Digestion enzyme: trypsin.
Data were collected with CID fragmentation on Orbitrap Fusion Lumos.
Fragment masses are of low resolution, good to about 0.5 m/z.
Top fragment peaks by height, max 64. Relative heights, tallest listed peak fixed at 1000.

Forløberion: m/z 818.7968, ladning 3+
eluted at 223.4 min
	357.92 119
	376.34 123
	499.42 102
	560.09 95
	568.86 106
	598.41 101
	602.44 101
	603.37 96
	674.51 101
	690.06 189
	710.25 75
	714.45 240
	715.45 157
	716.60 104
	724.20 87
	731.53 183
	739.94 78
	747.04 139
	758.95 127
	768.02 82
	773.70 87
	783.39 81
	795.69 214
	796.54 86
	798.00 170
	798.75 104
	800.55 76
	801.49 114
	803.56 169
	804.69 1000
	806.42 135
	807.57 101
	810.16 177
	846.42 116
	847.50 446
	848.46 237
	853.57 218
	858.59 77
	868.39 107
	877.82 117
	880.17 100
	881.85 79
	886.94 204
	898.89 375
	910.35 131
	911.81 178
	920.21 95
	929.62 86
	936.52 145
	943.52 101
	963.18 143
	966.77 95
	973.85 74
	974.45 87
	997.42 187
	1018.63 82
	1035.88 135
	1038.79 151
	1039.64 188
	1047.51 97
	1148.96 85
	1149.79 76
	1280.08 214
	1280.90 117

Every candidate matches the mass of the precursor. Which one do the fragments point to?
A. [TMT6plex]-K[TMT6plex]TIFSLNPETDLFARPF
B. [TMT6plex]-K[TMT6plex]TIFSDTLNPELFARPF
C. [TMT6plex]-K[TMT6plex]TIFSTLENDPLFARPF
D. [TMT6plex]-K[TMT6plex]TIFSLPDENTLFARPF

C
How many b and y ions match? 7 for A, 6 for B, 10 for C and 5 for D.

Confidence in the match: 0.98
Interpreted peaks: b_10^2 (804.69), y_7 (847.50), y_7+i (848.46), b_8^2 (690.06), b_9^2 (747.04), b_3 (801.49), b_6^2 (568.86), b_14^2 or b_5-NH3 (1018.63), y_12^2 (710.25)